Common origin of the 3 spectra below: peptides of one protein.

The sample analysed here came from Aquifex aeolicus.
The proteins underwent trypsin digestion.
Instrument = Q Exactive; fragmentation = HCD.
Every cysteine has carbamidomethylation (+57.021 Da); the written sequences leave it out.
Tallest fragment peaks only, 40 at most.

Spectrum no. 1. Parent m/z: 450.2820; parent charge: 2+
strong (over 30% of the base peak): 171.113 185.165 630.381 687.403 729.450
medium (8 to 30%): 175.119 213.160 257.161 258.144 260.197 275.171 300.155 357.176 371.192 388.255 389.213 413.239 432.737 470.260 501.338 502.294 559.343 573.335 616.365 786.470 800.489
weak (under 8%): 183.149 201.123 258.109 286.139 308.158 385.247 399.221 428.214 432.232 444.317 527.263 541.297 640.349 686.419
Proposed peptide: LVADLIQK
Reliability: 99%
Next best: none
Peak annotations:
ion	m/z
VA internal	171.113
a2	185.165
b2	213.160
y2-H2O	257.161
y2-NH3	258.144
y2	275.171
VAD internal	286.139
ADL internal	300.155
y3	388.255
b4	399.221
ADLI internal	413.239
DLIQ internal	470.260
y4	501.338
y5	616.365
y6	687.403
y7	786.470

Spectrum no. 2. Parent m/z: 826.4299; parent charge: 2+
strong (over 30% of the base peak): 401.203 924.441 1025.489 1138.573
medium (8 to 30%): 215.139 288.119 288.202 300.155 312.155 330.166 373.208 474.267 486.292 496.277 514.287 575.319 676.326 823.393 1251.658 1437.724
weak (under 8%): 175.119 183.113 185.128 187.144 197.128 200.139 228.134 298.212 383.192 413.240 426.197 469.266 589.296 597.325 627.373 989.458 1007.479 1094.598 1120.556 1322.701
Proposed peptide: LTDALITTFSDGEIR
Reliability: 99%
Next best: none
Peak annotations:
ion	m/z
y1	175.119
AL internal	185.128
a2	187.144
b2-H2O	197.128
b2	215.139
TDA internal	288.119
y2	288.202
ALI internal	298.212
DAL internal	300.155
b3-H2O	312.155
b3	330.166
a4	373.208
b4-H2O	383.192
b4	401.203
DALI internal	413.240
y4	474.267
a5	486.292
b5-H2O	496.277
b5	514.287
y5	589.296
b6	627.373
y6	676.326
y7	823.393
y8	924.441
y9-H2O	1007.479
y9	1025.489
y10-H2O	1120.556
y10	1138.573
y11	1251.658
y12	1322.701
y13	1437.724

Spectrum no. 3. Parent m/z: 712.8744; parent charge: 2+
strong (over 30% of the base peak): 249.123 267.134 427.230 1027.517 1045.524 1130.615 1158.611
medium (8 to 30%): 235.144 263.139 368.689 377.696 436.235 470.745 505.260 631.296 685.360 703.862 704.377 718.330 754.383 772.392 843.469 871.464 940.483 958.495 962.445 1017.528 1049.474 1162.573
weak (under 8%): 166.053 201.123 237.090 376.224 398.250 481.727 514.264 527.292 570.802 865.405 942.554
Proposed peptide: RIQEGTSVSSLFT
Reliability: 99%
Next best: none
Peak annotations:
ion	m/z
SL internal	201.123
y2-H2O	249.123
y2	267.134
b7-H2O^2	377.696
b3	398.250
b8-H2O^2	427.230
b8^2	436.235
b9-H2O^2	470.745
b10-H2O^2	514.264
b4	527.292
b11-H2O^2	570.802
b6	685.360
precursor-H2O^2	703.862
b7-H2O	754.383
b7	772.392
a8	843.469
b8	871.464
b9-H2O	940.483
b9	958.495
a10	1017.528
b10-H2O	1027.517
b10	1045.524
a11	1130.615
b11	1158.611
Another precursor seems to contribute: YVLSPFSPEEEK, charge 2, m/z 712.85; its peaks: b2 263.139, b3 376.224, y5 631.296, y6 718.330, y8 962.445, y9 1049.474

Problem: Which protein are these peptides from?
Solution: Ribose-phosphate pyrophosphokinase (prs, O67556).

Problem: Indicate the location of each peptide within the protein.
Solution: LTDALITTFSDGEIR (27-41), LVADLIQK (111-118), RIQEGTSVSSLFT (299-311).

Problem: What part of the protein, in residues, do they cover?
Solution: They cover 36 of 311 residues (12%).